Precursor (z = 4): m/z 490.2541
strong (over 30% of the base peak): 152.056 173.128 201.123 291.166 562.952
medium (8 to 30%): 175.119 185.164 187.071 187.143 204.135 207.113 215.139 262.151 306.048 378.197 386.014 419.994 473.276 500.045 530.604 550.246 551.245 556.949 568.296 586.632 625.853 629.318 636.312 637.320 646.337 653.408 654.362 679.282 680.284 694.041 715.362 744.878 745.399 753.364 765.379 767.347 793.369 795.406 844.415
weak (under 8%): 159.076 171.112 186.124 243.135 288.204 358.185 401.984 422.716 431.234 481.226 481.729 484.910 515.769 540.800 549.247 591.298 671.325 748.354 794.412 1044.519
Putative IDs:
1) SIAPTGHLHTVEFHQQR - very strong
PTMs: none | Molecular formula: C86H132N28O25 | Monoisotopic mass: 1956.9918 Da | Error: -2.3 ppm | Precursor neutral mass: 1956.987 Da | Order not fixed by the main ion series: S1-I2, G6-L8, T10-V11
Peak annotations:
173.128	a2
175.119	y1
201.123	b2
358.185	y5^2+
431.234	y3
530.604	y13^3+
562.952	y14^3+
568.296	y4
586.632	y15^3+
591.298	y9^2+
646.337	b7-H2O
715.362	y5
744.878	y12^2+
795.406	y13^2+
844.415	y6
1044.519	y8

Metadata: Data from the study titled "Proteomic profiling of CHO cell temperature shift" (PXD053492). Sample from Cricetulus griseus. The sample: strain: CHO-K1 (monoclonal antibody producing); material: cells; medium: SFM-II; treatment: 37 °C (no shift). The proteins underwent trypsin digestion. MS instrument: Orbitrap Eclipse | fragmentation: HCD.